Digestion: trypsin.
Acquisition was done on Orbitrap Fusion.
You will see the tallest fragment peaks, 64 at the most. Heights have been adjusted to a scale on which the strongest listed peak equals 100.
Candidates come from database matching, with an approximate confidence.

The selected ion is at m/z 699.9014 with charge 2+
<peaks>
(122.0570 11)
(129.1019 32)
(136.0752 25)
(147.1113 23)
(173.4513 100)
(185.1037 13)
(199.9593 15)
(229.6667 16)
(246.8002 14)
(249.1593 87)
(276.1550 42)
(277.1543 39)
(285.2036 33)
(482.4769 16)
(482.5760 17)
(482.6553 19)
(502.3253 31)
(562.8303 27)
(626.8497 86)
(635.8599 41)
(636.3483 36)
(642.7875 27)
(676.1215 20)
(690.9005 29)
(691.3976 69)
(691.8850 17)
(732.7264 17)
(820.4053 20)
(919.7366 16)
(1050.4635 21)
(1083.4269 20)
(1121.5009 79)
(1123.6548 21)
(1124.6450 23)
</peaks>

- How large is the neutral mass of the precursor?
  1397.788 Da, calculated as (m/z − 1.00728) × 2.

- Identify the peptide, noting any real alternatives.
    KRPEEKELLEK	very strong, 98%

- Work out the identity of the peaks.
  129.1019 = y1-H2O, 147.1113 = y1, 276.1550 = y2, 285.2036 = b2, 502.3253 = y4, 626.8497 = b10++, 635.8599 = y10++, 690.9005 = precursor-H2O++, 691.3976 = precursor-NH3++, 1123.6548 = b9

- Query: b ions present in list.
  b2, b9 and b10.

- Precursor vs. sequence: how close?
  The calculated m/z is 699.9012, so the error is +0.3 ppm.